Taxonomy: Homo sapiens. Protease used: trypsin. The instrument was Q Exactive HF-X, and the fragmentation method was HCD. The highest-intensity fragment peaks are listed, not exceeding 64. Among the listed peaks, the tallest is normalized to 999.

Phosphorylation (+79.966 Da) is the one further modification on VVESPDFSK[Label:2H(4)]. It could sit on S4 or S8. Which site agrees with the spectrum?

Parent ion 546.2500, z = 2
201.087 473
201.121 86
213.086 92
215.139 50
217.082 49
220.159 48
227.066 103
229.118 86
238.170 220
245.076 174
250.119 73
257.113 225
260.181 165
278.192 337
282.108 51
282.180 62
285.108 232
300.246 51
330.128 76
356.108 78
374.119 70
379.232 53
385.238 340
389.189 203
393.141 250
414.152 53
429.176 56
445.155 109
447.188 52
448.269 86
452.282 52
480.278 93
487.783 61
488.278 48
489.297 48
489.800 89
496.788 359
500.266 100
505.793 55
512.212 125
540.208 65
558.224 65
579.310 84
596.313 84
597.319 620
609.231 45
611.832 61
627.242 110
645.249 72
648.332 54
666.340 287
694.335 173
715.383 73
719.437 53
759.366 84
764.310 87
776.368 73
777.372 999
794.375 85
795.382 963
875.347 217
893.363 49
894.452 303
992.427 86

With the modification on S4 there is a fit to y2 at 238.170, y3 at 385.238 and y5 at 597.319; with it on S8 there is not. Site: S4. Peptide: VVES[Phospho]PDFSK[Label:2H(4)].

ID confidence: 99%
Annotation: 238.170 [y2]; 385.238 [y3]; 500.266 [y4]; 597.319 [y5]; 764.310 [y6]; 893.363 [y7]; 447.188 [y7++]; 992.427 [y8]; 220.159 [y2-H2O]; 579.310 [y5-H2O]; 666.340 [y6-H3PO4]; 795.382 [y7-H3PO4]; 875.347 [y7-H2O]; 894.452 [y8-H3PO4]